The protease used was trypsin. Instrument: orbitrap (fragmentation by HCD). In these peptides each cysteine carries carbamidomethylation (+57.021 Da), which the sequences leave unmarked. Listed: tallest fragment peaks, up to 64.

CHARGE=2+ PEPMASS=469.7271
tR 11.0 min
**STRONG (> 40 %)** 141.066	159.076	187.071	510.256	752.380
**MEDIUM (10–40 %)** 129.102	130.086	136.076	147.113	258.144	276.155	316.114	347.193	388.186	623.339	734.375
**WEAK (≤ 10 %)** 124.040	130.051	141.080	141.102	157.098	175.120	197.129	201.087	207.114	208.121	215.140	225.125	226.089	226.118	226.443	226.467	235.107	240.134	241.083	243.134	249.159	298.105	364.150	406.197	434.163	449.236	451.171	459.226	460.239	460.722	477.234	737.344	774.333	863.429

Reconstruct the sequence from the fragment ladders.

A precursor at m/z 469.7271 with charge 2+ means a neutral mass of 937.440 Da.

y-ion ladder, read starting at the C-terminus, from H2O plus a proton (19.018):
y1 147.113: +128.095 = K
y2 276.155: +129.042 = E
y3 347.193: +71.038 = A
y4 510.256: +163.063 = Y
y5 623.339: +113.083 = L/I
y6 752.380: +129.041 = E
From the last y ion to the whole peptide (MH+): 186.07 = a gap that could be W, or A + D, or E + G

b series, read from the N-terminus, beginning at a proton (1.007):
b ion 187.071: +186.064 = a gap that could be W, or A + D, or E + G
b ion 316.114: +129.043 = E

So far the sequence reads <186.064>ELYAEK, with masses in place of the unread parts. Read L as L or I.

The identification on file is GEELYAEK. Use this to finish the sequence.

186.064: GE, 186.064 by calculation
Its calculated mass is 937.439 Da, and the precursor gives 937.440.

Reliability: confident, 99%
Peak labels:
129.102	y1-H2O
130.086	y1-NH3
136.076	imm(Y)
147.113	y1
159.076	a2
187.071	b2
201.087	int(AE)
207.114	int(YA-CO)
215.140	int(EL-CO)
225.125	int(EL-H2O)
235.107	int(YA)
243.134	int(EL)
258.144	y2-H2O
276.155	y2
298.105	b3-H2O
316.114	b3
347.193	y3
364.150	int(YAE)
388.186	int(ELY-H2O)
406.197	int(ELY)
460.722	parent-H2O 2+
477.234	int(ELYA)
510.256	y4
623.339	y5
734.375	y6-H2O
752.380	y6
774.333	b7-H2O